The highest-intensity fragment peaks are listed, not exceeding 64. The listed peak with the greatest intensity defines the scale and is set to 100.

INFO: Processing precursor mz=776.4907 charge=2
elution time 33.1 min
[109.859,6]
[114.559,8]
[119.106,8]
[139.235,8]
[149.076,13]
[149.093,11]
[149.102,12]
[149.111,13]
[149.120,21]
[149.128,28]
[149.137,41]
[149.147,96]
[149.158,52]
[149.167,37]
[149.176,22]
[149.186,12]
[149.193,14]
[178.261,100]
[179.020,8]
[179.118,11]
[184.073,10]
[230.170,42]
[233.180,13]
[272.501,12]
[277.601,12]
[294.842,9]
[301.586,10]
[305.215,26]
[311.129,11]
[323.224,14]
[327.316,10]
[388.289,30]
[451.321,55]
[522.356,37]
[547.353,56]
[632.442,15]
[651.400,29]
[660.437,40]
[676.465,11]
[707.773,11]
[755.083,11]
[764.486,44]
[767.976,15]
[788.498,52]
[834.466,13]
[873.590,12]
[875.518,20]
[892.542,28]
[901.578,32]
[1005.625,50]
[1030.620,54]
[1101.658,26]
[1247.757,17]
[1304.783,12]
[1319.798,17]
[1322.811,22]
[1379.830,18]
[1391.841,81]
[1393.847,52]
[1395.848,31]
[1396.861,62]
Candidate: NK[TMTpro]IQLEAK[TMTpro]
Estimated probability: 99%
Not ruled out: nothing close
Precursor mass error: +1.8 ppm
Cleavages seen: 6 of 7
Neutral mass: 1550.967 Da
Marked peaks: 547.353 b2+; 451.321 y1+; 1030.620 b6+; 788.498 b4+; 1005.625 y6+; 764.486 y4+; 660.437 b3+; 522.356 y2+; 901.578 b5+; 651.400 y3+; 892.542 y5+; 305.215 cleaved tag; 1101.658 b7+; 875.518 y5-NH3+; 632.442 a3+; 767.976 parent-NH3++; 873.590 a5+

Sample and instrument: Source species: Mus musculus. Recorded for this sample: material: heart. The protein sample was treated with trypsin for digestion. The instrument in this experiment was Orbitrap Fusion Lumos; ions were fragmented by HCD.